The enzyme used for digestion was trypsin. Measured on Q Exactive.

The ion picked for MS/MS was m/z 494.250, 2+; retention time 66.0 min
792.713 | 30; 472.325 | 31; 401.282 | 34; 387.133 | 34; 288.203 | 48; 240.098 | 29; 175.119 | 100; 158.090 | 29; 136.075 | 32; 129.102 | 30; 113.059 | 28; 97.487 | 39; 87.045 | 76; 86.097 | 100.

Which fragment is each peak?
175.119 (y1), 288.203 (y2), 401.282 (y3), 472.325 (y4), 240.098 (b2), 387.133 (b3), 158.090 (y1-NH3), 86.097 (imm. L/I)

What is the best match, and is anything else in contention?
#1 (-17.03)-QQM(+15.99)EALIR, probability 0.99

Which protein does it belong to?
Oxygen-dependent coproporphyrinogen-III oxidase (HEM13, P11353), residues 14 to 21.

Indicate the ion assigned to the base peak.
m/z 175.119, ion y1, the last residue (R), charge 1+.

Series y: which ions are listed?
y1, y2, y3 and y4.

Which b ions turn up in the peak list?
b2 and b3.